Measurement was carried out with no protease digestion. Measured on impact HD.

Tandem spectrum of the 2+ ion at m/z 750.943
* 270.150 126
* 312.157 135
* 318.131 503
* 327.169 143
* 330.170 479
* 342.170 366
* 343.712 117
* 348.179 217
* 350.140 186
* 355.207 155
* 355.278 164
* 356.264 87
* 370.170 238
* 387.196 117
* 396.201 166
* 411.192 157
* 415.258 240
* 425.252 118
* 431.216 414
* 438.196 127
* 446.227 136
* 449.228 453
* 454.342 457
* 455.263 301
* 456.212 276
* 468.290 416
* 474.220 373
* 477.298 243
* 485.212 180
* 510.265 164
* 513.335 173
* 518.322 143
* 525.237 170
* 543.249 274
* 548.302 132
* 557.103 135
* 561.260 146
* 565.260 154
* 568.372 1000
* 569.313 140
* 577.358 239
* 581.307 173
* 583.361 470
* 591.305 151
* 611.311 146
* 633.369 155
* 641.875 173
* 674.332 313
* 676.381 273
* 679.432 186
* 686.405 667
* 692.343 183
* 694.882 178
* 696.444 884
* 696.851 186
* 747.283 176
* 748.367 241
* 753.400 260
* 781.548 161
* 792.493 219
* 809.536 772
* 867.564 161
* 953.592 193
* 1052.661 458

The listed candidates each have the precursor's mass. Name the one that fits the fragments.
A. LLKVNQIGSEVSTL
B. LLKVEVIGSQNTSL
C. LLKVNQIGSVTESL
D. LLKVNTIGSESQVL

LLKVNQIGSVTESL, labeled C.

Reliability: very likely, 85%
Also possible: LLKVNQIGSVTESI - long shot, 15%
Marked peaks (best match): 318.131 is internal TES; 330.170 is y3-H2O; 348.179 is y3; 355.278 is b3; 431.216 is y4-H2O; 449.228 is y4; 454.342 is b4; 455.263 is internal VNQI; 468.290 is b9-H2O²⁺; 477.298 is b9²⁺; 518.322 is b10-NH3²⁺; 548.302 is y5; 568.372 is b5; 577.358 is b11²⁺; 633.369 is b12-NH3²⁺; 641.875 is b12²⁺; 674.332 is y7-H2O; 676.381 is b13-H2O²⁺; 679.432 is b6-NH3; 692.343 is y7; 696.444 is b6; 781.548 is a7; 792.493 is b7-NH3; 809.536 is b7; 953.592 is b9; 1052.661 is b10